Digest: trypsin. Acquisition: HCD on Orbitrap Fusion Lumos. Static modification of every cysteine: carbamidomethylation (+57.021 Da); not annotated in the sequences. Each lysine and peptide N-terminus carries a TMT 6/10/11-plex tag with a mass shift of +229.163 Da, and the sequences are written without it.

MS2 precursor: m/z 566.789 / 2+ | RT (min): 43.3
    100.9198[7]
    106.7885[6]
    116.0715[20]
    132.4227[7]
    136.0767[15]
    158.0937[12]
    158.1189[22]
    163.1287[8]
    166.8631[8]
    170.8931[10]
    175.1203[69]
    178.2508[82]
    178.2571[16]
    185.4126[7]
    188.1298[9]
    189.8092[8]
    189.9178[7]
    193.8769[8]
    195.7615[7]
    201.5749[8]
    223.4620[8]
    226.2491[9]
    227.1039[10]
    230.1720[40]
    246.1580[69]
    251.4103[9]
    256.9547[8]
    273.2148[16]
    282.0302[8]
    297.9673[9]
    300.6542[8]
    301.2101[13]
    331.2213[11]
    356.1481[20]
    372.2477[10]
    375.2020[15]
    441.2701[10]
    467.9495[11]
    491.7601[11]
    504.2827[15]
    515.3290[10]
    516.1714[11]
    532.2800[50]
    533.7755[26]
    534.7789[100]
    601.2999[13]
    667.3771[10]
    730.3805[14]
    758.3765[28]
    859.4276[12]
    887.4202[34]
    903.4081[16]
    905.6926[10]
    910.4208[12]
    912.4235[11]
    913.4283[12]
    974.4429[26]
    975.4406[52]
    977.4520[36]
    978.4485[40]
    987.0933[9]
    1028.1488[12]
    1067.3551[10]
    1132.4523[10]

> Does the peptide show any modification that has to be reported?
No, none.

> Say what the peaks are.
175.1203 → y1
246.1580 → y2
375.2020 → y3
601.2999 → y5
301.2101 → b1
372.2477 → b2
532.2800 → b3
758.3765 → b5
887.4202 → b6
158.0937 → y1-NH3
273.2148 → a1
504.2827 → a3
730.3805 → a5
859.4276 → a6
356.1481 → internal-PEE
230.1720 → cleaved tag

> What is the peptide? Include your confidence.
AACPEEAR (confident, 99%)

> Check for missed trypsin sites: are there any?
None present.